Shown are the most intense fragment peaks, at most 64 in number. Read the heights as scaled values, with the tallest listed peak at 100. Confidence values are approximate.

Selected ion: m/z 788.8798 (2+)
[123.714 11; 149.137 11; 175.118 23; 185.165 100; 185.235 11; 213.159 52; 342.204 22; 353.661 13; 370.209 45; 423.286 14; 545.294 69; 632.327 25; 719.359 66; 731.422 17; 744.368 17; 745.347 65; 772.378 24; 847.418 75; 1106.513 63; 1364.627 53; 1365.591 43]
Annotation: 545.294 [y5], 632.327 [y6], 719.359 [y7], 847.418 [y8], 1106.513 [y10], 213.159 [b2], 342.204 [b3], 185.165 [a2]
Top candidate: IVEEC[+57.0215]VQSSPETAK
How sure: almost certain, 99%
Alternative assignments: n/a
Elemental formula: C65H109N17O26S
Mass error: +0.0 ppm
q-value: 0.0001
From protein: Nesprin-1-like isoform X1 (LOC113497210, A0A7E5VVT2)
Position in protein: 13503-13516
Neutral mass: 1575.745 Da
Residues the ladder does not order: I1-V2, C5-V6, P10-K14

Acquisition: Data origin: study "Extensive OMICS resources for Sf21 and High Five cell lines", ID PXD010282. Organisms in this study: Spodoptera frugiperda and Trichoplusia ni. Experimental condition: strain: High Five; material: cells; extract: tryptic peptides, high pH reversed-phase prefractionated; method: MaxQuant Andromeda peak list, HCD FTMS. Digestion enzyme: trypsin. Where isotope peaks gave a fragment's charge, it was converted to its singly charged m/z.